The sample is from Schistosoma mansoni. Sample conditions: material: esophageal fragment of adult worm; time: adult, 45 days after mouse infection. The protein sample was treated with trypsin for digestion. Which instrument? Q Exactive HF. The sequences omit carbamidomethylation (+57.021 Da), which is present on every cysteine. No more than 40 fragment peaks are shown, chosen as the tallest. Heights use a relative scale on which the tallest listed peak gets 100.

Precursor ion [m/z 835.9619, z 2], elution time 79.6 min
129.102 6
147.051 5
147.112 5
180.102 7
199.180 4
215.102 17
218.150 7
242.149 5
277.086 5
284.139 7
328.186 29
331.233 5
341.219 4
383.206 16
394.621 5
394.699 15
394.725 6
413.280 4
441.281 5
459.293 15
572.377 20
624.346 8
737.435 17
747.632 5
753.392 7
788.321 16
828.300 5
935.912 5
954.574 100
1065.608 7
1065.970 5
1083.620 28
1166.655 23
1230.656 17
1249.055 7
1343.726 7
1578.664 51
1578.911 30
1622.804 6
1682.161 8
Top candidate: VDLLM(ox)EPWVLQIAK
Confidence: very strong
Modifications: oxidation on M5
Elemental formula: C78H127N17O21S
Theoretical neutral mass: 1669.9113 Da
Error: -1.2 ppm
Share of listed intensity explained: 65%
Species: Schistosoma mansoni
Assignments: 129.102: y(1)-18; 147.112: y(1); 215.102: b(2); 218.150: y(2); 242.149: int(LQ); 277.086: int(M(ox)E); 284.139: int(PW); 328.186: b(3); 331.233: y(3); 341.219: int(VLQ); 383.206: int(PWV); 441.281: y(4)-18; 459.293: y(4); 572.377: y(5); 624.346: int(PWVLQ); 737.435: int(PWVLQI); 954.574: y(8); 1065.608: y(9)-18; 1083.620: y(9); 1166.655: y(10)-64; 1230.656: y(10); 1343.726: y(11)